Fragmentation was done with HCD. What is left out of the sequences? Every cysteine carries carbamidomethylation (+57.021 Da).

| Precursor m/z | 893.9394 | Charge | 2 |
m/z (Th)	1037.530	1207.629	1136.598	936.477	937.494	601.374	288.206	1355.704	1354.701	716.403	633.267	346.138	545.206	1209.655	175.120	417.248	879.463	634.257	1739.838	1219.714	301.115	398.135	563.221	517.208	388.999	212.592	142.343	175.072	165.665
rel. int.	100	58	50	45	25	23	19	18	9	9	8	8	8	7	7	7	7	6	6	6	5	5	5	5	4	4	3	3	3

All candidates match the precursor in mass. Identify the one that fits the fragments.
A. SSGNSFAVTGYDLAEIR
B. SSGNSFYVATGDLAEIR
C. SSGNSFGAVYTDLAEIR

Option: A; peptide: SSGNSFAVTGYDLAEIR.

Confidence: 0.99
Explained peaks:
| m/z | ion |
|---|---|
| 175.120 | y_1 |
| 288.206 | y_2 |
| 417.248 | y_3 |
| 601.374 | y_5 |
| 716.403 | y_6 |
| 879.463 | y_7 |
| 936.477 | y_8 |
| 1037.530 | y_9 |
| 1136.598 | y_10 |
| 1207.629 | y_11 |
| 1354.701 | y_12 |
| 175.072 | b_2 |
| 346.138 | b_4 |
| 563.221 | b_6-NH3 |
| 633.267 | b_7-H2O |
| 634.257 | b_7-NH3 |